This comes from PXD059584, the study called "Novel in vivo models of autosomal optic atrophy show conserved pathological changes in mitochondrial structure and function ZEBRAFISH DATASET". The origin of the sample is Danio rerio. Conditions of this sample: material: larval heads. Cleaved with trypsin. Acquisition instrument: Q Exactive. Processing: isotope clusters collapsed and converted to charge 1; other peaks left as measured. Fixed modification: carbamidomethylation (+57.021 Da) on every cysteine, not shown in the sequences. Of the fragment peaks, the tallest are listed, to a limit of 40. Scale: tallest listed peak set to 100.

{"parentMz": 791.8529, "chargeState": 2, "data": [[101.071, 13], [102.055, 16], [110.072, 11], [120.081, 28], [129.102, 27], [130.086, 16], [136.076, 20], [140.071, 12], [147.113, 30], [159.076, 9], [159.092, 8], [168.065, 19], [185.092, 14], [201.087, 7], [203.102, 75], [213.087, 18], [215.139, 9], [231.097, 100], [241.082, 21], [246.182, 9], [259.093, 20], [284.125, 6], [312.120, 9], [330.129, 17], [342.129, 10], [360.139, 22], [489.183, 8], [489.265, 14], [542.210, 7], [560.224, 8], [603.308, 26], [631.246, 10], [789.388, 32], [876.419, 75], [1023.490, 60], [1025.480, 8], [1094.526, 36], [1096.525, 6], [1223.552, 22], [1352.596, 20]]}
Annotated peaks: 147.113 y1+ +K | 246.182 y2+ +V | 489.265 y4+ +NE | 603.308 y5+ +N | 789.388 y6+ +W | 876.419 y7+ +S | 1023.490 y8+ +F | 1094.526 y9+ +A | 1352.596 y11+ +EE | 231.097 b2+ +TE | 360.139 b3+ +E | 489.183 b4+ +E | 560.224 b5+ +A | 129.102 y1-H2O+ | 130.086 y1-NH3+ | 213.087 b2-H2O+ | 342.129 b3-H2O+ | 542.210 b5-H2O+ | 203.102 a2+ | 201.087 int. EA | 241.082 int. EE-H2O | 259.093 int. EE | 312.120 int. EEA-H2O | 330.129 int. EEA | 102.055 E immonium | 120.081 F immonium | 159.092 W immonium
Best candidate: TEEEAFSWNNEVK [99%]
Modified residues: none
Chemical formula: C69H99N17O26
Monoisotopic mass: 1581.6947 Da
Share of listed intensity explained: 82%
Bonds covered: 10 of 12
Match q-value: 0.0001
Protein match: Alpha-aminoadipic semialdehyde dehydrogenase isoform X1 (aldh7a1, A0AC58GIV1)
Position in protein: 191-203
Measured neutral mass: 1581.691 Da
Residues the ladder does not order: T1-E2, N10-E11